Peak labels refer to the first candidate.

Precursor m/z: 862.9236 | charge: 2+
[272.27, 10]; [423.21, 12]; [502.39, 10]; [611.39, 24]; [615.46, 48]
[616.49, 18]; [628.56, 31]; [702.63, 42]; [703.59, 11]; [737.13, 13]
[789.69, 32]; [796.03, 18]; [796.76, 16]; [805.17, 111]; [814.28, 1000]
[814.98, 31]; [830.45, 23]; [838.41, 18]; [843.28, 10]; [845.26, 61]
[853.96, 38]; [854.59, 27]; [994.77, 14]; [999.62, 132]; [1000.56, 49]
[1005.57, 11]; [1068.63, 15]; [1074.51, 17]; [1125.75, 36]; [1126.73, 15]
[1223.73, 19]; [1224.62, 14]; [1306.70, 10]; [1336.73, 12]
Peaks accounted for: y2 +PR = 272.27, y5 +PVF = 615.46, y6 +S = 702.63, y7 +S = 789.69, y9 +PL = 999.62, b13 = 1306.70, y10-H3PO4 = 1068.63, y11-H3PO4 = 1125.75, b7-H3PO4 = 628.56, b8-H2O or y15-H2O^2+ = 805.17, parent-H3PO4^2+ = 814.28, parent-H2O^2+ = 853.96, y5 isotope = 616.49, y6 isotope = 703.59, y9 isotope = 1000.56, y11-H3PO4 isotope = 1126.73
Suggested sequence: PGFSLGS(+79.97)PLSSPVFPR [very high]
Chemical formula: C77H118N19O24P | Monoisotopic mass: 1723.8335 Da | Mass error: -0.5 ppm | Matched intensity: 82% | Bonds covered: 6 of 15 | From protein: Desmin (Des, P31001) | Protein positions: 22-37 | Species: Mus musculus | Neutral mass: 1723.833 Da | Specificity: one end was not made by the enzyme | Order not fixed by the main ion series: P1-S7, P8-L9, P12-V13, P15-R16

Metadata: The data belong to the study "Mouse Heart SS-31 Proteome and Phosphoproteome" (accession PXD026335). The analysed material came from Mus musculus. Sample conditions: material: heart; extract: phosphopeptide enrichment (Fe-IMAC); method: LTQ Orbitrap Velos, CID ion trap MS/MS. Proteins were subjected to digestion with trypsin. The spectra were recorded with CID fragmentation. The fragment scans are low resolution (about ±0.5 m/z).